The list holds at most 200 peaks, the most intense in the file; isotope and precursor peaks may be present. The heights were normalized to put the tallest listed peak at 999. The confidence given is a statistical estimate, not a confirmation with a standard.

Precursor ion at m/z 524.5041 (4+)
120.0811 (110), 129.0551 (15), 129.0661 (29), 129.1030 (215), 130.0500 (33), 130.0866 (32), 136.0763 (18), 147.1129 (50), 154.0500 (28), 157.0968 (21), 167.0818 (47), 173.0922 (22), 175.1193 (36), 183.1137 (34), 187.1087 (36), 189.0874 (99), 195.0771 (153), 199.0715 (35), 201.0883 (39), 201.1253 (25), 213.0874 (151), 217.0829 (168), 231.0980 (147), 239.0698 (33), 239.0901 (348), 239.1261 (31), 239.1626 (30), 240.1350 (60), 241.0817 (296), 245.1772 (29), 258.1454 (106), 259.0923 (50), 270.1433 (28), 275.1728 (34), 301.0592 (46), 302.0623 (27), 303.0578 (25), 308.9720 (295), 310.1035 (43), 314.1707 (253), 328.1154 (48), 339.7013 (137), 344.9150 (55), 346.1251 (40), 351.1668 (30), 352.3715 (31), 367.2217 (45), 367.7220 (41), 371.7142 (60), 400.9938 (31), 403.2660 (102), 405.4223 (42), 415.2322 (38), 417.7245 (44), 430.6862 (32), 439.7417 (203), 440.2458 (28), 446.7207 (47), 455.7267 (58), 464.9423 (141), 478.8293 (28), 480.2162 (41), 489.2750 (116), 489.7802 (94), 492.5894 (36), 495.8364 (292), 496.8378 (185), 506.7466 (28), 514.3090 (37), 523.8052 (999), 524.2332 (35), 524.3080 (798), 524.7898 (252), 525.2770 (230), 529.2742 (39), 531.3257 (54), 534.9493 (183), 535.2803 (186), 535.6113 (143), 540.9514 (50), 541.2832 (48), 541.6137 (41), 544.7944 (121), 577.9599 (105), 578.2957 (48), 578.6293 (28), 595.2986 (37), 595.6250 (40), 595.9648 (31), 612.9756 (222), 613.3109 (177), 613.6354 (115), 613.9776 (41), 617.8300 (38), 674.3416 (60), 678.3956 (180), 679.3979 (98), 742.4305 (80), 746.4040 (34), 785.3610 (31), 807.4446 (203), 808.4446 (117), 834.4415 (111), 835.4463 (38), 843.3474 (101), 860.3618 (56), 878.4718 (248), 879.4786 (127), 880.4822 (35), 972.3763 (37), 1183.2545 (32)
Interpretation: EESEEKEEQVAEFQKQK
Certainty: 0.99
Chemical formula: C88H139N23O36
Calculated mass: 2093.9753 Da
Mass error: +5.7 ppm
Intensity explained: 34%
Backbone bonds with an ion: 13 of 16
Species: Homo sapiens
Ion assignments: Imm-F at 120.0811, y1-H2O at 129.1030, y1-NH3 at 130.0866, y1 at 147.1129, a2 at 231.0980, b2-H2O at 241.0817, y2-NH3 at 258.1454, b2 at 259.0923, y2 at 275.1728, b3-H2O at 328.1154, y5++ at 339.7013, b3 at 346.1251, y3 at 403.2660, y7++ at 439.7417, y7++ isotope at 440.2458, y8++ at 489.2750, y8++ isotope at 489.7802, y4-NH3 at 514.3090, y4 at 531.3257, y13+++ at 540.9514, y13+++ isotope at 541.2832, y13+++ 2nd isotope at 541.6137, y9-NH3++ at 544.7944, y15+++ at 612.9756, y15+++ isotope at 613.3109, y10++ at 617.8300, y5 at 678.3956, y5 isotope at 679.3979, y12++ at 746.4040, y6 at 807.4446, y6 isotope at 808.4446, b7-H2O at 843.3474, y7 at 878.4718, y7 isotope at 879.4786, y7 2nd isotope at 880.4822, b8-H2O at 972.3763

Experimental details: Material from Homo sapiens was analysed. Proteins were subjected to digestion with trypsin. The data were collected using HCD fragmentation.